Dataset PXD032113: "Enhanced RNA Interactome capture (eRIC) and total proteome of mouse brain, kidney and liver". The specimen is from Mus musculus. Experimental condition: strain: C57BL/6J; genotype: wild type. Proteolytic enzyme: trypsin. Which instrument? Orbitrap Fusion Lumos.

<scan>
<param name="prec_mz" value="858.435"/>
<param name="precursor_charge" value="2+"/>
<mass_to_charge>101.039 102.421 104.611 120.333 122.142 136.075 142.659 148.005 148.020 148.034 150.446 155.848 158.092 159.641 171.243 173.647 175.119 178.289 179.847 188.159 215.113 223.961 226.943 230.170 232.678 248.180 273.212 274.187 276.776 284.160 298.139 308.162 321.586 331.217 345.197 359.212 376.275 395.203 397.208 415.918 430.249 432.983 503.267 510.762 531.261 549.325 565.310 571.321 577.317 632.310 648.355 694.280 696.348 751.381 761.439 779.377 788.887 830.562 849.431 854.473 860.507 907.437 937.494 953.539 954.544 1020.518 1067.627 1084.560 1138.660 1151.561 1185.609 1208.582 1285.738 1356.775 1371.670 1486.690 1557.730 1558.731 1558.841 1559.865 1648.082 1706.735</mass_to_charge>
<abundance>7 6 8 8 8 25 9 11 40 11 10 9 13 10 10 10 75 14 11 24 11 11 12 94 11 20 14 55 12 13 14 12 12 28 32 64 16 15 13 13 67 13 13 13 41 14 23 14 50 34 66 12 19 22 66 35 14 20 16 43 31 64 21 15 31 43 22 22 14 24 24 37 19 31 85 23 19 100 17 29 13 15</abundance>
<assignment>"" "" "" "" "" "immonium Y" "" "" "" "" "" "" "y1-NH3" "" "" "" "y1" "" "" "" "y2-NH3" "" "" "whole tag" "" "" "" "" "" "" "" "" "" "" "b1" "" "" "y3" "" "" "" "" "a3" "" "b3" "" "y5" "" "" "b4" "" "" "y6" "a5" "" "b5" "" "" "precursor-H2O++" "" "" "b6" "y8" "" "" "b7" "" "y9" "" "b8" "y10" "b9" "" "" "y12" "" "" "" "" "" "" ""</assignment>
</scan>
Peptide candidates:
1) (+229.16)-DGETFQLMGLYGR, very high, 99%
Mods: a TMT 6/10/11-plex tag on the N-terminus; Formula: C73[13C]4H119N18[15N]O23S; Monoisotopic mass: 1714.8551 Da; Explained intensity: 38%; Bond coverage: 10 of 12; Measured neutral mass: 1714.855 Da; Residues whose order the peaks leave open: G2-E3, Y11-G12